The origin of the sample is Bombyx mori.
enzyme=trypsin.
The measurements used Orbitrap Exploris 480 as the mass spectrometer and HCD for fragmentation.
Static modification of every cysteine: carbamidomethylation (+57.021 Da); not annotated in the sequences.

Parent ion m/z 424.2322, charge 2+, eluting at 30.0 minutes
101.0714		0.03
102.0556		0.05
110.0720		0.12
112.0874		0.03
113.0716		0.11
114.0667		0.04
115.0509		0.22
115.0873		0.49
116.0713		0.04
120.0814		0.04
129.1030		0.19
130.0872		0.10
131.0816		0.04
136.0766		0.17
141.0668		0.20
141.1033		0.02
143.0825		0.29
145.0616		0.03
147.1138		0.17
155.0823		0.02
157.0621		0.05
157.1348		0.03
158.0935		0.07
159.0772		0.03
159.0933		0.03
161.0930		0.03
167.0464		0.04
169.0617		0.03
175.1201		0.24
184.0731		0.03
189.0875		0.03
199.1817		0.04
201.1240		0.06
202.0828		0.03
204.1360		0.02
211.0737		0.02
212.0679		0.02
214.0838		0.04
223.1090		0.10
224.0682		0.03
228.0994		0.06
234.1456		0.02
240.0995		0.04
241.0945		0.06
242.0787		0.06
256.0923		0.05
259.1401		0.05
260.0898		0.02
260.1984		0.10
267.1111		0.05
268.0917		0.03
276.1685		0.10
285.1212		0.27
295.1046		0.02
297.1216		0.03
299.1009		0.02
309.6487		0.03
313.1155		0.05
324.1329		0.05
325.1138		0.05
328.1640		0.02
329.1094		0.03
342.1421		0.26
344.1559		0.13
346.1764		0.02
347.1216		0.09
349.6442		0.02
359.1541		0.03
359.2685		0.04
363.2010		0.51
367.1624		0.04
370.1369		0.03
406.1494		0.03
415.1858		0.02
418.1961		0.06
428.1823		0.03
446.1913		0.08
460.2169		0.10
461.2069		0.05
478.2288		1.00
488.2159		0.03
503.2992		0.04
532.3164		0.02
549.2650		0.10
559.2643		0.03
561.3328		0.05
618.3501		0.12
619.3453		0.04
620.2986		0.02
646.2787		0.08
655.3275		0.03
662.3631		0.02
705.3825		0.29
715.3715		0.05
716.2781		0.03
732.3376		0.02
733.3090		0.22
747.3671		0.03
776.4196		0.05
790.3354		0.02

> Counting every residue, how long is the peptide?
It contains 9 residues.

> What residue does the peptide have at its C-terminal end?
That is lysine (K).

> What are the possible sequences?
AASGSDVLK (99%)

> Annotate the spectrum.
115.0873 [a2], 129.1030 [y1-18], 130.0872 [y1-17], 143.0825 [b2], 147.1138 [y1], 242.0787 [int GSD-18], 260.0898 [int GSD], 260.1984 [y2], 347.1216 [int SGSD], 359.2685 [y3], 561.3328 [y5], 618.3501 [y6], 705.3825 [y7], 776.4196 [y8]

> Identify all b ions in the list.
b2.

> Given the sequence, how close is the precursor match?
Taking 424.2296 as the calculated m/z, the error equals +6.1 ppm.

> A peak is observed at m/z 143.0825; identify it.
The identity of the m/z 143.0825 peak is b2: the first 2 residues (AA), charge 1+.